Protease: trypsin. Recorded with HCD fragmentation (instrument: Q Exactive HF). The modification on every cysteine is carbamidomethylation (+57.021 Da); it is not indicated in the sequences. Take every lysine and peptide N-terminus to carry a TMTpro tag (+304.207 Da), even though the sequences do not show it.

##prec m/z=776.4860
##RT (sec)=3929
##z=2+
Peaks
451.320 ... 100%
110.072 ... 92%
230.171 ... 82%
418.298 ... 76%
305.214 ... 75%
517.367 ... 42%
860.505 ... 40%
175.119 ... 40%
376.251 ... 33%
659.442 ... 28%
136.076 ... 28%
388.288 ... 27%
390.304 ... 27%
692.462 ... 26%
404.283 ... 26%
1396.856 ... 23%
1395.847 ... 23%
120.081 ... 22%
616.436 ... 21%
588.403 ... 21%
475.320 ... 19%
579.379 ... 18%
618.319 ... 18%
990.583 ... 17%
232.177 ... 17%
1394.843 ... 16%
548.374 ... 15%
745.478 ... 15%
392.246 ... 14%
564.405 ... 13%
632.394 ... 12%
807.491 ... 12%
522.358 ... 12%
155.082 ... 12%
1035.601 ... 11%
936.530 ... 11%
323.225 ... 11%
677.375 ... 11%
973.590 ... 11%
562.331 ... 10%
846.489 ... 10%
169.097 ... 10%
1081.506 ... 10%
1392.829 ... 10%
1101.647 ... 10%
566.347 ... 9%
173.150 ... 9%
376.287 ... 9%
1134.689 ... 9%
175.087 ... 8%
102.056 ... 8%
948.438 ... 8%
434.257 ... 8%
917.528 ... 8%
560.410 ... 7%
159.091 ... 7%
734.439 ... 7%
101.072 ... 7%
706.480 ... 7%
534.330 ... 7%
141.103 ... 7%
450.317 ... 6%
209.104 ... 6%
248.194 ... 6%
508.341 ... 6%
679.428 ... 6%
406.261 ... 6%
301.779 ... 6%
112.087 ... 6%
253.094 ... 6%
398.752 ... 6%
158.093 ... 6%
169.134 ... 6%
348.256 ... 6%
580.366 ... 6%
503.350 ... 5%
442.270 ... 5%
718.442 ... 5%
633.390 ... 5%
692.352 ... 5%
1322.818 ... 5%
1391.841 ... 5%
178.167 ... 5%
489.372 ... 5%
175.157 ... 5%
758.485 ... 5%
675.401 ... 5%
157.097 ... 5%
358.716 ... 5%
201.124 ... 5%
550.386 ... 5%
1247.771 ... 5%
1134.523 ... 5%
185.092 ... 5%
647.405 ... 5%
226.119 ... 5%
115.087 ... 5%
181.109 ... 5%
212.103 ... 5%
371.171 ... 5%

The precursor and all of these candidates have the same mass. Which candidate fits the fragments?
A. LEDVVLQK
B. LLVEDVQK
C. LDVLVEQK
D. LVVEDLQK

(D)

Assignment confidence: 0.99
Ion assignments: {"451.32": "y1", "418.30": "b1", "305.21": "cleaved tag", "517.37": "b2", "860.51": "b5", "390.30": "a1", "692.46": "y3", "616.44": "b3", "579.38": "y2", "745.48": "b4", "807.49": "y4", "1035.60": "y6", "936.53": "y5", "973.59": "b6", "1101.65": "b7", "102.06": "immonium E", "101.07": "immonium Q", "489.37": "a2"}